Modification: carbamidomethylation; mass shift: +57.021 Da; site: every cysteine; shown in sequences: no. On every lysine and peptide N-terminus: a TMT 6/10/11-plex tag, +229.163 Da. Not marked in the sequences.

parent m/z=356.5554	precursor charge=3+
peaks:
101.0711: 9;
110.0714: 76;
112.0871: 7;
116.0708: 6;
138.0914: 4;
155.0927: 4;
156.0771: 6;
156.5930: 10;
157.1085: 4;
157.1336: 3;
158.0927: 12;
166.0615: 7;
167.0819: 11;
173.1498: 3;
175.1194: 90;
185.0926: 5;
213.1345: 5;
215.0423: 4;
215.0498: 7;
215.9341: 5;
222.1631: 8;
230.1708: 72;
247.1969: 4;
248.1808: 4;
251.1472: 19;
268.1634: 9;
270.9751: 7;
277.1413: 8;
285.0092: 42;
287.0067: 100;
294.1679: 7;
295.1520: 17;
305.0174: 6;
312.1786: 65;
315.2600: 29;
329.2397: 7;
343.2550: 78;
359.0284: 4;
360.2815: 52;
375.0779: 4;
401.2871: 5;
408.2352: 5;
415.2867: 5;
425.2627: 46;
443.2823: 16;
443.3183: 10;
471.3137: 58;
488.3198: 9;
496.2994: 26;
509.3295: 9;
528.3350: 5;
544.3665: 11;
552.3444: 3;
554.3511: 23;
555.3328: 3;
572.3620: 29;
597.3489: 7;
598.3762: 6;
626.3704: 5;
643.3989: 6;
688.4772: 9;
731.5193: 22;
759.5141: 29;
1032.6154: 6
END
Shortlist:
#1 LQTAIHR [0.99]
Molecular formula: C44[13C]4H83N14[15N]O12
Matched intensity: 60%
From protein: Ribosome-releasing factor 2, mitochondrial (GFM2, Q969S9)
Protein positions: 311-317
Species: Homo sapiens
Residues the ladder does not order: none
Ions assigned: 101.0711: imm. Q | 110.0714: imm. H | 112.0871: imm. R-NH3 | 156.5930: y2++ | 157.1085: y1-H2O | 158.0927: y1-NH3 | 175.1194: y1 | 213.1345: y3++ | 230.1708: tag ion | 294.1679: y2-H2O | 295.1520: y2-NH3 | 312.1786: y2 | 315.2600: a1 | 343.2550: b1 | 408.2352: y3-NH3 | 425.2627: y3 | 443.3183: a2 | 471.3137: b2 | 496.2994: y4 | 544.3665: a3 | 554.3511: b3-H2O | 555.3328: b3-NH3 | 572.3620: b3 | 597.3489: y5 | 626.3704: b4-NH3 | 643.3989: b4

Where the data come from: Species sampled: Homo sapiens. Sample conditions: strain: iPSC line with NKX2-1 GFP and SFTPC tdTomato reporters; material: iPSC-derived alveolar epithelial type 2 cells; genotype: doxycycline-inducible KRAS G12D in AAVS1; extract: whole proteome; tmt mix: doxycycline vs vehicle. Digestion protease: trypsin. These spectra were measured on Q Exactive HF-X. Multiply charged fragments may be listed at their singly charged m/z, since the data were charge-deconvoluted.